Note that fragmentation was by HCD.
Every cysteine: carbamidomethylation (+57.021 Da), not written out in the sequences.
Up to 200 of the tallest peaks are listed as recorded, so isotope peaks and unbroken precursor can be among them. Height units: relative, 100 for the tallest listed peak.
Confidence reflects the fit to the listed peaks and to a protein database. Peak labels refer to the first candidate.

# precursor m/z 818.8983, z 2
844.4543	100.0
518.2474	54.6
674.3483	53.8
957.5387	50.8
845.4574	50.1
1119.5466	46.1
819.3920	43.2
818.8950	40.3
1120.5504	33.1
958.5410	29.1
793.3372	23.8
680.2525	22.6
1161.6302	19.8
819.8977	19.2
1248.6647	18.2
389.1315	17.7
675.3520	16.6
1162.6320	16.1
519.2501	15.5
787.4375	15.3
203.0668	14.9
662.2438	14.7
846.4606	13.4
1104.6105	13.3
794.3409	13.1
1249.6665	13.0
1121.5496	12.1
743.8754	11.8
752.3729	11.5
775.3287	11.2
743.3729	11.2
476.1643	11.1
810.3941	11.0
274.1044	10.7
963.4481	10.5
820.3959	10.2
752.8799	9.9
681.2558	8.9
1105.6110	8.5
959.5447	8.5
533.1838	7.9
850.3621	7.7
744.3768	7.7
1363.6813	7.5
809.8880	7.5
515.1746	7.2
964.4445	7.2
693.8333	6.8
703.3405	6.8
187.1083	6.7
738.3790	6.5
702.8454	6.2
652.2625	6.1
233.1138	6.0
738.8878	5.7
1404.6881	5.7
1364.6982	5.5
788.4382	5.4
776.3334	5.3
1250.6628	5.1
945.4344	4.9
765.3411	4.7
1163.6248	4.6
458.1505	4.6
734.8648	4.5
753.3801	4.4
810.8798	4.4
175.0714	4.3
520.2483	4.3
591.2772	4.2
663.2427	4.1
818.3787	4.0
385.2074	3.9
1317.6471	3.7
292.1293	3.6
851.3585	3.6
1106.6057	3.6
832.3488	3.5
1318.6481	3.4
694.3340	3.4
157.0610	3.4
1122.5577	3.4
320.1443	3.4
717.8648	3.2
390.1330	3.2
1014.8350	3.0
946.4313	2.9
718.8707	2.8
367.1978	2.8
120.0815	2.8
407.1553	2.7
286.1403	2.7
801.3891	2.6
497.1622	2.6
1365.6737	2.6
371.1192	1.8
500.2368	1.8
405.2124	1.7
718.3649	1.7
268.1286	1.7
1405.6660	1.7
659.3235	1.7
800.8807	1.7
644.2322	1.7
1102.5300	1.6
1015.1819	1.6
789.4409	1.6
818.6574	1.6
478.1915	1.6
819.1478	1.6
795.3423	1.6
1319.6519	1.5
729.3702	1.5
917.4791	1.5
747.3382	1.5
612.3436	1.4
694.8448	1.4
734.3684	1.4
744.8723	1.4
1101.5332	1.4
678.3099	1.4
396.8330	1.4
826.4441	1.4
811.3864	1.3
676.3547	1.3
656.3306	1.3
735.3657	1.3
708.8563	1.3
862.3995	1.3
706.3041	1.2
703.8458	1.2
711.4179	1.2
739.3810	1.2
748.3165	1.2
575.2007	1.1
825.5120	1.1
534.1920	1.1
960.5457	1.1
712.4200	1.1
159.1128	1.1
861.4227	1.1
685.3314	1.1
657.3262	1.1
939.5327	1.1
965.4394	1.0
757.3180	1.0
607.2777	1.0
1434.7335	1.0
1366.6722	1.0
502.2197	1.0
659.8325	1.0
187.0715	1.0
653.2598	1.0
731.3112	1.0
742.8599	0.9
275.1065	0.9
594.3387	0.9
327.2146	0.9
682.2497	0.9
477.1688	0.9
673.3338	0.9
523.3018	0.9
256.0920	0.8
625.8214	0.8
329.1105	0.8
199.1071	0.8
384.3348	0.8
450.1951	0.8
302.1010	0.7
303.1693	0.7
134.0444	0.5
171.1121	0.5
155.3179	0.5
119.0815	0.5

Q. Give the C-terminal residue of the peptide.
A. Aspartate, D.

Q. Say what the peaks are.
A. 134.0444: y1, 233.1138: y2, 320.1443: y3, 518.2474: y5, 674.3483: y6, 787.4375: y7, 844.4543: y8, 957.5387: y9, 1104.6105: y10, 1161.6302: y11, 1248.6647: y12, 1363.6813: y13, 1434.7335: y14, 717.8648: y14^2, 203.0668: b2, 274.1044: b3, 389.1315: b4, 476.1643: b5, 533.1838: b6, 680.2525: b7, 793.3372: b8, 850.3621: b9, 963.4481: b10, 1119.5466: b11, 1317.6471: b13, 659.3235: b13^2, 1404.6881: b14, 702.8454: b14^2, 752.3729: b15^2, 500.2368: y5-H2O, 656.3306: y6-H2O, 826.4441: y8-H2O, 939.5327: y9-H2O, 673.3338: y13-H2O^2, 708.8563: y14-H2O^2, 256.0920: b3-H2O, 371.1192: b4-H2O, 458.1505: b5-H2O, 515.1746: b6-H2O, 662.2438: b7-H2O, 775.3287: b8-H2O, 832.3488: b9-H2O, 945.4344: b10-H2O, 1101.5332: b11-H2O, 1102.5300: b11-NH3, 693.8333: b14-H2O^2, 743.3729: b15-H2O^2, 743.8754: b15-NH3^2, 175.0714: a2, 652.2625: a7, 765.3411: a8, 809.8880: prec-H2O^2, 810.3941: prec-NH3^2, 818.8950: prec^2, 159.1128: int. SV-CO, 171.1121: int. LG, 187.0715: int. DA, 187.1083: int. SV, 199.1071: int. PT, 268.1286: int. PTS-H2O, 286.1403: int. PTS, 292.1293: int. SGF, 302.1010: int. DAD, 327.2146: int. GLR, 385.2074: int. PTSV, 405.2124: int. SGFL, 407.1553: int. DSGF, 120.0815: immonium F, 275.1065: b3 M+1, 390.1330: b4 M+1, 477.1688: b5 M+1, 519.2501: y5 M+1, 520.2483: y5 M+2, 534.1920: b6 M+1, 653.2598: a7 M+1, 663.2427: b7-H2O M+1, 675.3520: y6 M+1, 676.3547: y6 M+2, 681.2558: b7 M+1, 694.3340: b14-H2O^2 M+1, 703.3405: b14^2 M+1, 703.8458: b14^2 M+2, 718.3649: y14^2 M+1, 718.8707: y14^2 M+2, 744.3768: b15-NH3^2 M+1, 744.8723: b15-NH3^2 M+2, 752.8799: b15^2 M+1, 753.3801: b15^2 M+2, 776.3334: b8-H2O M+1, 788.4382: y7 M+1, 789.4409: y7 M+2, 794.3409: b8 M+1, 795.3423: b8 M+2, 819.3920: prec^2 M+1, 819.8977: prec^2 M+2, 820.3959: prec^2 M+3, 845.4574: y8 M+1, 846.4606: y8 M+2, 851.3585: b9 M+1, 946.4313: b10-H2O M+1, 958.5410: y9 M+1, 959.5447: y9 M+2, 960.5457: y9 M+3, 964.4445: b10 M+1, 965.4394: b10 M+2, 1105.6110: y10 M+1, 1106.6057: y10 M+2, 1120.5504: b11 M+1, 1121.5496: b11 M+2, 1122.5577: b11 M+3, 1162.6320: y11 M+1, 1249.6665: y12 M+1, 1250.6628: y12 M+2, 1318.6481: b13 M+1, 1319.6519: b13 M+2

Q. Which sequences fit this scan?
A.
#1 SDADSGFLGLRPTSVD: 0.99

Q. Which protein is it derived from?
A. Ribosome biogenesis protein NOP53 (NOP53, Q9NZM5), residues 16 to 31.

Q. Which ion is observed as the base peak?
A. m/z 844.4543 is identified as y8, representing the last 8 residues (GLRPTSVD), charge 1+.

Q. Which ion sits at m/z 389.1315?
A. You are looking at b4 at m/z 389.1315, which corresponds to the first 4 residues (SDAD), charge 1+.

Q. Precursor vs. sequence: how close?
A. The theoretical value, m/z 818.8943, yields a relative error of +4.9 ppm.